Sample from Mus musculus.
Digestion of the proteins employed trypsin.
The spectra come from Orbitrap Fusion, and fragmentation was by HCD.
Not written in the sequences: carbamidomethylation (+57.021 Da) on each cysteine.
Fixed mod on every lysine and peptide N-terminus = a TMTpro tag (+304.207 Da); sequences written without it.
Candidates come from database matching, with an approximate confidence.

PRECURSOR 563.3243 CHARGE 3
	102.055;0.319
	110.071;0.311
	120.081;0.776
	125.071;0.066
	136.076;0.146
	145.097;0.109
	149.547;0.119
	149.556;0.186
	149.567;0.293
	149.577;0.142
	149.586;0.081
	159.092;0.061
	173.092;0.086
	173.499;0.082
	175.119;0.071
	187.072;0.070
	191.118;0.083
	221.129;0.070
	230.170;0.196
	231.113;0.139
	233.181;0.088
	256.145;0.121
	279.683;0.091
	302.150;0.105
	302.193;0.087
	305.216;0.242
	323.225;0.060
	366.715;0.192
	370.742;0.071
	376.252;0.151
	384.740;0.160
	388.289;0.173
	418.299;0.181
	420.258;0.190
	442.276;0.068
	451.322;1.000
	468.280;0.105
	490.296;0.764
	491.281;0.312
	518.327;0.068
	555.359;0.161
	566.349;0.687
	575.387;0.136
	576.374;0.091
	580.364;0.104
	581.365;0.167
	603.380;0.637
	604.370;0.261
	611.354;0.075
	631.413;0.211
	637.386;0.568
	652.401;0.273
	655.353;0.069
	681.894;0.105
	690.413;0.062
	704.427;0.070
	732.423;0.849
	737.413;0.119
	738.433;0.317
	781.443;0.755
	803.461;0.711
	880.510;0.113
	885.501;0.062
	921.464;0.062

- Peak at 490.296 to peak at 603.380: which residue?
  The residue matching the gap of 113.084 is leucine or isoleucine (L/I), residue mass 113.084.

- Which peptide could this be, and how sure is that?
  ANLEAFTADK (very high)

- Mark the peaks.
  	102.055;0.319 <imm(E)>
	110.071;0.311 <none>
	120.081;0.776 <imm(F)>
	125.071;0.066 <none>
	136.076;0.146 <none>
	145.097;0.109 <TA-CO internal>
	149.547;0.119 <none>
	149.556;0.186 <none>
	149.567;0.293 <none>
	149.577;0.142 <none>
	149.586;0.081 <none>
	159.092;0.061 <none>
	173.092;0.086 <TA internal>
	173.499;0.082 <none>
	175.119;0.071 <none>
	187.072;0.070 <AD internal>
	191.118;0.083 <none>
	221.129;0.070 <none>
	230.170;0.196 <none>
	231.113;0.139 <none>
	233.181;0.088 <none>
	256.145;0.121 <none>
	279.683;0.091 <none>
	302.150;0.105 <none>
	302.193;0.087 <none>
	305.216;0.242 <tag ion>
	323.225;0.060 <none>
	366.715;0.192 <none>
	370.742;0.071 <none>
	376.252;0.151 <b1>
	384.740;0.160 <none>
	388.289;0.173 <none>
	418.299;0.181 <none>
	420.258;0.190 <none>
	442.276;0.068 <none>
	451.322;1.000 <y1>
	468.280;0.105 <none>
	490.296;0.764 <b2>
	491.281;0.312 <none>
	518.327;0.068 <none>
	555.359;0.161 <none>
	566.349;0.687 <y2>
	575.387;0.136 <a3>
	576.374;0.091 <none>
	580.364;0.104 <none>
	581.365;0.167 <none>
	603.380;0.637 <b3>
	604.370;0.261 <none>
	611.354;0.075 <none>
	631.413;0.211 <none>
	637.386;0.568 <y3>
	652.401;0.273 <none>
	655.353;0.069 <none>
	681.894;0.105 <none>
	690.413;0.062 <none>
	704.427;0.070 <a4>
	732.423;0.849 <b4>
	737.413;0.119 <none>
	738.433;0.317 <y4>
	781.443;0.755 <none>
	803.461;0.711 <b5>
	880.510;0.113 <none>
	885.501;0.062 <y5>
	921.464;0.062 <none>

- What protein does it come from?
  Kinesin-1 heavy chain (Kif5b, Q61768), residues 385 to 394.

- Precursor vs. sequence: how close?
  From the calculated m/z, 563.3219, an error of +4.3 ppm follows.

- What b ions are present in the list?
  b1, b2, b3, b4 and b5.

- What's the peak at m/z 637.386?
  m/z 637.386 = y3; the last 3 residues (ADK), charge 1+.